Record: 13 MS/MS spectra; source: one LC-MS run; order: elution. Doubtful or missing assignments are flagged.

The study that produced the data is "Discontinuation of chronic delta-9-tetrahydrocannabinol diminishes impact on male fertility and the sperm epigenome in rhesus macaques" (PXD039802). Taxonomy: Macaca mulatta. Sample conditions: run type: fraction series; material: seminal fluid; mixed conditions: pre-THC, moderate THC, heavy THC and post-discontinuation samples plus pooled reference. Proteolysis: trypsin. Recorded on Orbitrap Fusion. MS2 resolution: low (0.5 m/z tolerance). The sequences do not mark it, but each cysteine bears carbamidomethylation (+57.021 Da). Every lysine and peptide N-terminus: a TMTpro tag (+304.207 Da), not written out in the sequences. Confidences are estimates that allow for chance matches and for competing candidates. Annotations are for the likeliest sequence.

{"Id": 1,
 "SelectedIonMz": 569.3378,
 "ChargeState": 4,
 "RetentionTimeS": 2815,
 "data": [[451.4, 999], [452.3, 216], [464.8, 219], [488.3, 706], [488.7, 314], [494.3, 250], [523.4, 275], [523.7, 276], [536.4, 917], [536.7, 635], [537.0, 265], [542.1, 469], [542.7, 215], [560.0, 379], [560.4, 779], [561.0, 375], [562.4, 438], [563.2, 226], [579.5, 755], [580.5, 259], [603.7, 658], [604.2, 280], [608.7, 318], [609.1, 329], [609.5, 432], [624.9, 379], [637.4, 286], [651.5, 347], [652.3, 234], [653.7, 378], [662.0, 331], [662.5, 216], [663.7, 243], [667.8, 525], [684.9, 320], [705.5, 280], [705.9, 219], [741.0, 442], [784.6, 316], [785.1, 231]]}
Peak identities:
451.4 → y1 +K
579.5 → y2 +Q
662.0 → b7^2+
705.5 → b8^2+ +S
741.0 → b9^2+ +A
784.6 → b10^2+ +S
562.4 → b3 or b5^2+
452.3 → y1 iso1
580.5 → y2 iso1
Ranked matches: {"GLSKEQASASGAQK": "almost certain, 99%"}
Formula: C79[13C]21H171N21[15N]6O31
Backbone bonds with an ion: 6 of 13

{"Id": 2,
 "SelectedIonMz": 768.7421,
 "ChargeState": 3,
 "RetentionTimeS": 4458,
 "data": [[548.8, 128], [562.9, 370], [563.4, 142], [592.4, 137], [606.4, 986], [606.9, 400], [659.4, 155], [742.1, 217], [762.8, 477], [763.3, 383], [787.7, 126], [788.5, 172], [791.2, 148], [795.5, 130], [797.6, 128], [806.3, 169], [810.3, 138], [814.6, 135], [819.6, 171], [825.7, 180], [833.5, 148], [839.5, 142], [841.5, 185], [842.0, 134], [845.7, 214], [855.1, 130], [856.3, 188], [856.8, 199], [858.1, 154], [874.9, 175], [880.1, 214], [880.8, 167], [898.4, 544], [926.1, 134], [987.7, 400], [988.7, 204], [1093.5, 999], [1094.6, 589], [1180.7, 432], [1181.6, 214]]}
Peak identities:
1093.5 → y9
1180.7 → y10 +S
659.4 → y11^2+ +H
788.5 → b5
987.7 → b7 +QA
562.9 → b8^2+ +H
606.4 → b9^2+ +S
762.8 → p-H2O^3+
988.7 → b7 iso1
1094.6 → y9 iso1
1181.6 → y10 iso1
Ranked matches: {"VLSIAQAHSPAFSCEQVR": "about even, 60%"}

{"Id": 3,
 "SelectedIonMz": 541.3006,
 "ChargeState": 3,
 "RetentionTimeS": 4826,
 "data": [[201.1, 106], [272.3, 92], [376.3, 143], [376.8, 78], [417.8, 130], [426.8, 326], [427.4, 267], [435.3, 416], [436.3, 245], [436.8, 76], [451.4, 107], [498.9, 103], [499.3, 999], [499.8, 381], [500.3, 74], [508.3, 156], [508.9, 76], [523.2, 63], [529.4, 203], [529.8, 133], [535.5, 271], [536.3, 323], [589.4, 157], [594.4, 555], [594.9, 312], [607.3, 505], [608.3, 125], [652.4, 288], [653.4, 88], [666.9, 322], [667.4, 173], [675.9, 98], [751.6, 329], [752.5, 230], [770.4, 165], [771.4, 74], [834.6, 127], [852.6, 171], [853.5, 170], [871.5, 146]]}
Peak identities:
272.3 → y2 +PR
435.3 → y3 +Y
536.3 → y4 +T
607.3 → y5 +A
770.4 → y6 +Y
871.5 → y7 +T
652.4 → b3 +YAL
751.6 → b4 +V
852.6 → b5 +T
426.8 → b5^2+
508.3 → b6^2+ +Y
594.4 → b8^2+ +AT
675.9 → b9^2+ +Y
589.4 → y5-H2O
834.6 → b5-H2O
417.8 → b5-H2O^2+
499.3 → b6-H2O^2+
666.9 → b9-H2O^2+
608.3 → y5 iso1
653.4 → b3 iso1
771.4 → y6 iso1
Ranked matches: {"YALVTYATYPR": "almost certain, 99%"}
Formula: C71[13C]7H117N15[15N]2O20
Backbone bonds with an ion: 7 of 10

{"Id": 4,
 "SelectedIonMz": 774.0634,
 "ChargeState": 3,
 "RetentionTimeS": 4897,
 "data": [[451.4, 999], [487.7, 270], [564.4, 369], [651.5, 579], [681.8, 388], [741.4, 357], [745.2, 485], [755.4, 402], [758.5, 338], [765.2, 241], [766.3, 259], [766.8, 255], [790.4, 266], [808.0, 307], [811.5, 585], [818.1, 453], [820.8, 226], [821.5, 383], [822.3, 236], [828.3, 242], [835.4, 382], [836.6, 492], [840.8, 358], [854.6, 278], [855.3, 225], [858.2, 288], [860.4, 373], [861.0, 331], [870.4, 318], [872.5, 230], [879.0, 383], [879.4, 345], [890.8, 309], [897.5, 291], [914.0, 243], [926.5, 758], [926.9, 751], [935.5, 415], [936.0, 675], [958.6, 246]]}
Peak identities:
451.4 → y1 +K
564.4 → y2 +L
651.5 → y3 +S
811.5 → y4 +C
958.6 → y5 +F
487.7 → b6^2+
681.8 → b9^2+ +LCD
755.4 → b10^2+ +F
835.4 → b11^2+ +C
879.0 → b12^2+ +S
935.5 → b13^2+ +L
Ranked matches: {"HLSTCALCDFCSLK": "highly likely, 90%"}
Formula: C87[13C]14H164N22[15N]4O29S3
Backbone bonds with an ion: 6 of 13

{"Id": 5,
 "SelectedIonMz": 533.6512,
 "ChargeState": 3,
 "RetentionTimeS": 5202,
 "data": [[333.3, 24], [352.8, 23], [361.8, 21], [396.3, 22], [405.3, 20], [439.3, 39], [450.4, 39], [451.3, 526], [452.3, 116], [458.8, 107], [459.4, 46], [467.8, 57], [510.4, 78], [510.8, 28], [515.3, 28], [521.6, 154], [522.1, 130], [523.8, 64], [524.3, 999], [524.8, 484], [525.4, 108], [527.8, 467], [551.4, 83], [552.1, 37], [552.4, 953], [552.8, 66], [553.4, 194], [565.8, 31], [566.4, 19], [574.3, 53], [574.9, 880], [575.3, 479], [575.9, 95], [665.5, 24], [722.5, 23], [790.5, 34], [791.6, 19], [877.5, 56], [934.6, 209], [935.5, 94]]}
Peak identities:
451.3 → y1 +K
552.4 → y2 +T
665.5 → y3 +I
333.3 → y3^2+
722.5 → y4 +G
361.8 → y4^2+
405.3 → y5^2+ +S
790.5 → b4
877.5 → b5 +S
439.3 → b5^2+
934.6 → b6 +G
467.8 → b6^2+
524.3 → b7^2+ +I
574.9 → b8^2+ +T
352.8 → y4-H2O^2+
510.4 → y7-H2O^2+
458.8 → b6-H2O^2+
515.3 → b7-H2O^2+
565.8 → b8-H2O^2+
527.8 → p-H2O^3+
452.3 → y1 iso1
935.5 → b6 iso1
Ranked matches: {"WADLSGITK": "almost certain, 99%"}
Formula: C61[13C]14H121N13[15N]4O20
Backbone bonds with an ion: 5 of 8

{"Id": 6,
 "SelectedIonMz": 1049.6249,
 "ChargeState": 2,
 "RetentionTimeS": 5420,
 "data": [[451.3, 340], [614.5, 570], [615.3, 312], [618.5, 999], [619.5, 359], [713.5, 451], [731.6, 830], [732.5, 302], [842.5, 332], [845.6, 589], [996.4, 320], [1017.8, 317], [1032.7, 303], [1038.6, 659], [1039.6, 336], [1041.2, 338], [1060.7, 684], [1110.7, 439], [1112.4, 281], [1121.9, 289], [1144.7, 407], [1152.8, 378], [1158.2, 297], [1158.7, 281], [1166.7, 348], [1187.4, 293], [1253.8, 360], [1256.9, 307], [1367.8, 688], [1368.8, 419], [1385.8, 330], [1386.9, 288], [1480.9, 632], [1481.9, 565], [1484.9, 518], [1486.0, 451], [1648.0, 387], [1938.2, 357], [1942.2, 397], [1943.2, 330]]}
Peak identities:
451.3 → y1 +K
614.5 → y2 +Y
713.5 → y3 +V
842.5 → y4 +E
1038.6 → y6 +PV
1152.8 → y7 +N
1253.8 → y8 +T
1367.8 → y9 +N
1480.9 → y10 +I
618.5 → b3 +SLI
731.6 → b4 +I
845.6 → b5 +N
1060.7 → b7 +TN
1256.9 → b9 +PV
1385.8 → b10 +E
1484.9 → b11 +V
1648.0 → b12 +Y
619.5 → b3 iso1
732.5 → b4 iso1
1039.6 → y6 iso1
1368.8 → y9 iso1
1386.9 → b10 iso1
1481.9 → y10 iso1
1486.0 → b11 iso1
Ranked matches: {"SLIINTNPVEVYK": "almost certain, 99%"}
Formula: C84[13C]14H162N18[15N]4O27
Backbone bonds with an ion: 9 of 12

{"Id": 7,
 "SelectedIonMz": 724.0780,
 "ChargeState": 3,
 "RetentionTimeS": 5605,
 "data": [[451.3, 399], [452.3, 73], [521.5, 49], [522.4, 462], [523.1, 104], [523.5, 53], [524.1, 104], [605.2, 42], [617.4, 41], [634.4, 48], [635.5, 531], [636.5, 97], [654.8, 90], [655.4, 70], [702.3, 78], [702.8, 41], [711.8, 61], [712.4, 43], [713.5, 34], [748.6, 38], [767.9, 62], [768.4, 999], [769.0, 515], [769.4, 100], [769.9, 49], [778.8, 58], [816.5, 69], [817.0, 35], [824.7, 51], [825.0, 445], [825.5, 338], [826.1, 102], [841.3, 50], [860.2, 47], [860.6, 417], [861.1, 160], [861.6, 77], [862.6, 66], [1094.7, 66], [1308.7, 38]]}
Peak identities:
451.3 → y1 +K
522.4 → y2 +A
635.5 → y3 +L
748.6 → y4 +I
860.2 → y13^2+
452.3 → b1 +F
841.3 → b4 +TCQ
1094.7 → b7 +GPV
605.2 → b8^2+ +D
1308.7 → b9 +V
654.8 → b9^2+
711.8 → b10^2+ +N
768.4 → b11^2+ +I
825.0 → b12^2+ +L
617.4 → y3-H2O
636.5 → y3 iso1
Ranked matches: {"FTCQGPVDVNILAK": "almost certain, 99%"}
Formula: C85[13C]14H162N20[15N]4O27S
Backbone bonds with an ion: 9 of 13

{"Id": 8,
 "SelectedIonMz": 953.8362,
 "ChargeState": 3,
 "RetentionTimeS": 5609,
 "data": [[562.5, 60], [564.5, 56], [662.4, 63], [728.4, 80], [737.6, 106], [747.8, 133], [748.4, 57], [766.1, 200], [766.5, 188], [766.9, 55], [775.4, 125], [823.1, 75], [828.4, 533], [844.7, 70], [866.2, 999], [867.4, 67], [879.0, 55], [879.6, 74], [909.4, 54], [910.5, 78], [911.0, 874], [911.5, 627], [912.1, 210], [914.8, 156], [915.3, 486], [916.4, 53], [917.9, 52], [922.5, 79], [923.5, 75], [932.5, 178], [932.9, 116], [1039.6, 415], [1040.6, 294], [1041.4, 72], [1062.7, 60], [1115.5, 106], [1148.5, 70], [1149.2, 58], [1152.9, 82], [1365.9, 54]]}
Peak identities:
564.5 → y4
1039.6 → y8
737.6 → b1 +K
562.5 → b5^2+
747.8 → b8^2+ +PCN
911.0 → b11^2+ +PND
1148.5 → b15^2+
766.1 → b15^3+
828.4 → b16^3+ +W
866.2 → b17^3+ +L
914.8 → b18^3+ +F
1040.6 → y8 iso1
Ranked matches: {"KPAM[Oxidation]APCNPNDPHQLWLFV": "highly likely, 90%"}
Formula: C118[13C]14H201N29[15N]4O33S2
Backbone bonds with an ion: 8 of 18

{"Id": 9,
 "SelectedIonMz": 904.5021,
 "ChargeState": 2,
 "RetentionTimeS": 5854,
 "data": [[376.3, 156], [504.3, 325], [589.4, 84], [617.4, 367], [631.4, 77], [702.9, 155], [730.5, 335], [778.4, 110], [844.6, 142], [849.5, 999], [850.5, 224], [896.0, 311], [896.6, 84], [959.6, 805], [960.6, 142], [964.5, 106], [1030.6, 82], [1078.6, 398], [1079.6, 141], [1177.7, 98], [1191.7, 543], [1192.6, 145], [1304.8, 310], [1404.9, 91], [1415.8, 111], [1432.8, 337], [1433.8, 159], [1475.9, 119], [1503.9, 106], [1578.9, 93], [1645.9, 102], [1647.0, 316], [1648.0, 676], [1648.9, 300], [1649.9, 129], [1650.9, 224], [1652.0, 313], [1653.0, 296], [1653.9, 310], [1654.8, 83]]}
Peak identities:
631.4 → y6
778.4 → y7 +F
849.5 → y8 +A
964.5 → y9 +D
1078.6 → y10 +N
1191.7 → y11 +I
1304.8 → y12 +I
1432.8 → y13 +Q
376.3 → b1 +A
504.3 → b2 +Q
617.4 → b3 +I
730.5 → b4 +I
844.6 → b5 +N
959.6 → b6 +D
1030.6 → b7 +A
1177.7 → b8 +F
1404.9 → b10 +NL
1475.9 → b11 +A
1415.8 → y13-NH3
589.4 → a3
850.5 → y8 iso1
960.6 → b6 iso1
1079.6 → y10 iso1
1192.6 → y11 iso1
1433.8 → y13 iso1
Ranked matches: {"AQIINDAFNLASAR": "almost certain, 99%"}
Formula: C73[13C]7H131N21[15N]2O24
Backbone bonds with an ion: 10 of 13

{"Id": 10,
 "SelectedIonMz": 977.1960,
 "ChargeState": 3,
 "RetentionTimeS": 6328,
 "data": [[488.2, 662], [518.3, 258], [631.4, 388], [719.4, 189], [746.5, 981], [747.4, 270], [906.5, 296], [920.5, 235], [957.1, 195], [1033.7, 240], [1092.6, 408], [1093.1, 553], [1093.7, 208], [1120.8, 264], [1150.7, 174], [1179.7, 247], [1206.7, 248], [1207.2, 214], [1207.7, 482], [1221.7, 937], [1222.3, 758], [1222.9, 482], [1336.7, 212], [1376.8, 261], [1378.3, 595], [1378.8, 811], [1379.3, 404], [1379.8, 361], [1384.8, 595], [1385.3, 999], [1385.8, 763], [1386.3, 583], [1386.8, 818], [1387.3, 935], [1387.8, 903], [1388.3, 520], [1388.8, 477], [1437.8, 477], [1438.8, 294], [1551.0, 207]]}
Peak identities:
488.2 → y4
920.5 → y5 +K
1033.7 → y6 +L
1120.8 → y7 +S
1207.7 → y8 +S
1336.7 → y9 +E
1437.8 → y10 +T
719.4 → y10^2+
1551.0 → y11 +L
1093.1 → y16^2+
1206.7 → y18^2+ +LD
518.3 → b2 +NV
631.4 → b3 +L
746.5 → b4 +D
906.5 → b5 +C
1179.7 → b7 +CI
1221.7 → b16^2+
1378.3 → b19^2+ +PTD
747.4 → b4 iso1
1438.8 → y10 iso1
Ranked matches: {"NVLDCCISLLTESSLKPTDR": "almost certain, 99%"}
Formula: C112[13C]14H215N29[15N]4O41S2
Backbone bonds with an ion: 14 of 19

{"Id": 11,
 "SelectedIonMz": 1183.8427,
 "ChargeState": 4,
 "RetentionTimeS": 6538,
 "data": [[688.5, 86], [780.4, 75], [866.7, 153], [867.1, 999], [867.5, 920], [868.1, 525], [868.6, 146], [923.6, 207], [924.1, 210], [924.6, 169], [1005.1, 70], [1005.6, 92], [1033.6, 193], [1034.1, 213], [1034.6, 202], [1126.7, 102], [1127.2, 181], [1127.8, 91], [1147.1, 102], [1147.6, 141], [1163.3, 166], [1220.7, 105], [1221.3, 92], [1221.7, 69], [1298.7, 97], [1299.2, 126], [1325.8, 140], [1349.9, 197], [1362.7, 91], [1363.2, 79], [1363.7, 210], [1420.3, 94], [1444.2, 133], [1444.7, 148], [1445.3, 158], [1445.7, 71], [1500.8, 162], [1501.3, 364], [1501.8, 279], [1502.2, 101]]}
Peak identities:
688.5 → y6
867.1 → y13^2+
923.6 → y14^2+ +I
1033.6 → y16^2+ +GY
1126.7 → y17^2+ +W
1220.7 → y19^2+ +TS
1298.7 → y21^2+ +GV
780.4 → b4
1363.7 → b11
1147.1 → b20^2+
1444.2 → b25^2+
1500.8 → b26^2+ +I
1362.7 → y22^2+ or b24^2+
Ranked matches: {"DTCVGDSGGPLTCDGVLQGVTSWGYIPCGSPNKPAVFVR": "highly likely, 90%"}
Formula: C194[13C]14H325N51[15N]4O64S3
Backbone bonds with an ion: 9 of 38

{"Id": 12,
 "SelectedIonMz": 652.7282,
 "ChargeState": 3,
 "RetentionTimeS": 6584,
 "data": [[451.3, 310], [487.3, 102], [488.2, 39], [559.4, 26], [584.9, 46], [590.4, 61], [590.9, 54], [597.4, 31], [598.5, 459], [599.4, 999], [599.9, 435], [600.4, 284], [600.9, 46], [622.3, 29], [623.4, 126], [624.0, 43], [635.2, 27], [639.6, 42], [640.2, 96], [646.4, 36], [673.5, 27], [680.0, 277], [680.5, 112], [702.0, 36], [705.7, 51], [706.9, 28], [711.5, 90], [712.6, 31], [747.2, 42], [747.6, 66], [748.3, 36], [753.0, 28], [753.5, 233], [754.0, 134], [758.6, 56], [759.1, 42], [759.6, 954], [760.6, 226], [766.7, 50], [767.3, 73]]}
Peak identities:
451.3 → y1 +K
598.5 → y2 +F
711.5 → y3 +L
599.4 → y7^2+
646.4 → b3 +EVL
759.6 → b4 +I
623.4 → b8^2+
680.0 → b9^2+ +L
760.6 → b4 iso1
Ranked matches: {"EVLIPPYELFK": "almost certain, 99%"}
Formula: C83[13C]14H152N14[15N]4O23
Backbone bonds with an ion: 5 of 10

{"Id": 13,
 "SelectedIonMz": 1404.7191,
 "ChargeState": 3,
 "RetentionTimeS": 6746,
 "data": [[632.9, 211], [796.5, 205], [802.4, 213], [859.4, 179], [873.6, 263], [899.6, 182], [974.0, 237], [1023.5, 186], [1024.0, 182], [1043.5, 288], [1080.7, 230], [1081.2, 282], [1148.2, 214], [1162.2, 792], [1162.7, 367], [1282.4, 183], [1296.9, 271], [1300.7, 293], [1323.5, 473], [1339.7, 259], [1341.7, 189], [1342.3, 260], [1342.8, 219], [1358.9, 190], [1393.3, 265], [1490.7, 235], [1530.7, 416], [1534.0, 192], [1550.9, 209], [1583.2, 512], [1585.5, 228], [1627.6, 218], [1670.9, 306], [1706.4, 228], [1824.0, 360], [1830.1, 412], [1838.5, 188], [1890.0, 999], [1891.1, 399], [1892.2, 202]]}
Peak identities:
802.4 → y4
873.6 → y5 +A
1043.5 → y7 +GL
1300.7 → y9 +EQ
1530.7 → y11 +DD
1890.0 → y14 +PFD
1534.0 → b11
974.0 → b16^2+
1023.5 → b17^2+ +V
1162.2 → b19^2+ +NY
1341.7 → b22^2+ +PFD
1585.5 → b26^2+
1080.7 → b18^2+ or b7-H2O
1891.1 → y14 iso1
Ranked matches: {"SYPFVLSANLHGGSLVVNYPFDDDEQGLATYSK": "highly likely, 90%"}
Formula: C180[13C]14H289N41[15N]4O59
Backbone bonds with an ion: 9 of 32